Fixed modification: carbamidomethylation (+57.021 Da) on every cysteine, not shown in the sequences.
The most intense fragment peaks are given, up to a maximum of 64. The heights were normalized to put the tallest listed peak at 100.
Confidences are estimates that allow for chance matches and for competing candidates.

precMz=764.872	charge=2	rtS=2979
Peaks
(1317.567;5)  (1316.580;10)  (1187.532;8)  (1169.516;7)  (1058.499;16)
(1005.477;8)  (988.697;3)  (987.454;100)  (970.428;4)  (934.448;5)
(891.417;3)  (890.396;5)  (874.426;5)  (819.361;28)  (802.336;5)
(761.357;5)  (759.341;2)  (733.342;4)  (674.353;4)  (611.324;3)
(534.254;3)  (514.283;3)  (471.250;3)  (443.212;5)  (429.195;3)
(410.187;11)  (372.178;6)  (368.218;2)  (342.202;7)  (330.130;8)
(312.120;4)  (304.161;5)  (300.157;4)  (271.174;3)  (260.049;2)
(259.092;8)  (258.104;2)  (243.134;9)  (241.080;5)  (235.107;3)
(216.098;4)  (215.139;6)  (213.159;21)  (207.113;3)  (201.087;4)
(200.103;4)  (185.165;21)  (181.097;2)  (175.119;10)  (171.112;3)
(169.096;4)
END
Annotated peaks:
175.119,y1
304.161,y2
534.254,y4
819.361,y7
410.187,y7 2+
890.396,y8
987.454,y9
1058.499,y10
1187.532,y11
1316.580,y12
213.159,b2
342.202,b3
471.250,b4
802.336,y7-NH3
970.428,y9-NH3
1169.516,y11-H2O
185.165,a2
169.096,internal AP
201.087,internal EA
215.139,internal LE-CO
241.080,internal EE-H2O
243.134,internal LE
259.092,internal EE
312.120,internal EEA-H2O
330.130,internal EEA
372.178,internal LEE
443.212,internal LEEA
Putative IDs:
  VLEEAPAPGMTEER (confident, 99%)
Matched intensity: 79%; Measured neutral mass: 1527.729 Da; Residues whose order the peaks leave open: V1-L2, P8-M10, T11-E12

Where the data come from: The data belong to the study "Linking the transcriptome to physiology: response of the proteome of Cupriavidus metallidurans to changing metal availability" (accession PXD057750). The analysed material came from Cupriavidus metallidurans CH34. Recorded for this sample: medium: Tris-buffered mineral salt medium with sodium gluconate. Digested with trypsin. Instrument: Orbitrap Exploris 480, HCD.